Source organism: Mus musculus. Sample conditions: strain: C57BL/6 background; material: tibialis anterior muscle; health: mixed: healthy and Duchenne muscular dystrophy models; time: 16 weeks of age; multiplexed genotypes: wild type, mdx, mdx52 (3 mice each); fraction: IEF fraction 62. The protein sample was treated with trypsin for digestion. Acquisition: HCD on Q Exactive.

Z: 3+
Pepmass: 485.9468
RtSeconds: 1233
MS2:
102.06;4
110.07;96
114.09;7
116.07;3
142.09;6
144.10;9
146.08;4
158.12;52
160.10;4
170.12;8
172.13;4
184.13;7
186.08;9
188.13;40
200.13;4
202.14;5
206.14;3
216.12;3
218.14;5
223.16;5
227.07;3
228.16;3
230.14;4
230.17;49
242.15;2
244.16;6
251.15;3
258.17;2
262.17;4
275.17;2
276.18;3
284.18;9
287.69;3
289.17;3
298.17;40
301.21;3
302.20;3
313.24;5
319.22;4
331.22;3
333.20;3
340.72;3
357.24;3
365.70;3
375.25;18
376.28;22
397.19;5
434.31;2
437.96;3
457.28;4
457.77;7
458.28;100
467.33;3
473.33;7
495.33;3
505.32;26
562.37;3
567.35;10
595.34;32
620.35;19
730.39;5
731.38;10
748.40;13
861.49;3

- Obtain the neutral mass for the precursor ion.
  1454.819 Da, calculated as (m/z − 1.00728) × 3.

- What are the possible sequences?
  [TMT6plex]-K[Succinyl]HIQDEK[TMT6plex] (prob. 90%)

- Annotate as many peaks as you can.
  376.28 y1, 505.32 y2, 620.35 y3, 748.40 y4, 861.49 y5, 458.28 b1, 595.34 b2, 298.17 b2 2+, 244.16 y2-H2O 2+, 730.39 y4-H2O, 731.38 y4-NH3, 365.70 y4-H2O 2+, 289.17 b2-H2O 2+, 567.35 a2, 223.16 int(HI-CO), 242.15 int(IQ), 251.15 int(HI), 102.06 imm. E, 110.07 imm. H, 230.17 tag ion

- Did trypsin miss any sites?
  Missed cleavages: none.

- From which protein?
  Branched-chain alpha-ketoacid dehydrogenase kinase (Bckdk, O55028), residues 178 to 184.